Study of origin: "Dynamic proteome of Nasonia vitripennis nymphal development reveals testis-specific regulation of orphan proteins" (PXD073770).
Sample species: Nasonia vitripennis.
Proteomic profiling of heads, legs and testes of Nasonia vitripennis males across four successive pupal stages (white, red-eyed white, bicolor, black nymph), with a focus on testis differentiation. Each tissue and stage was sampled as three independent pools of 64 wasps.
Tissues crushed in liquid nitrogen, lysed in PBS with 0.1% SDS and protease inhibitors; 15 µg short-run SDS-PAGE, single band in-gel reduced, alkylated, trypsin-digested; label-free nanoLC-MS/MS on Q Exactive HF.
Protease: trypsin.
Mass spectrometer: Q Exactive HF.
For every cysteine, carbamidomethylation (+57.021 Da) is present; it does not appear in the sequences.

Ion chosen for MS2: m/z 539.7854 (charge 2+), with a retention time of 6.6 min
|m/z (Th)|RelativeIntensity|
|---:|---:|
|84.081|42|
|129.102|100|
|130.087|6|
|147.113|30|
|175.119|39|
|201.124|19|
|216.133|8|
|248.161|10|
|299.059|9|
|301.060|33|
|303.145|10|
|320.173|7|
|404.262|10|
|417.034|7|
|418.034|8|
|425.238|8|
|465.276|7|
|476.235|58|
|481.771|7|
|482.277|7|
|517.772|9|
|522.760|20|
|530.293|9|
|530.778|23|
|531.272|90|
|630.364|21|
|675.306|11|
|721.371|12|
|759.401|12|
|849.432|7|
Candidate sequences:
#1 YREPEKTR - 95%
Molecular formula: C46H75N15O15 | Explained intensity: 41% | Backbone bonds with an ion: 4 of 7 | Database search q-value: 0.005 | Order taken from the database: Y1-R2, P4-E5, K6-T7
Fragment assignments: 175.119 y1, 404.262 y3, 630.364 y5, 759.401 y6, 320.173 b2, 675.306 b5, 303.145 b2-NH3, 530.778 parent-H2O 2+, 531.272 parent-NH3 2+, 84.081 K-NH3 immonium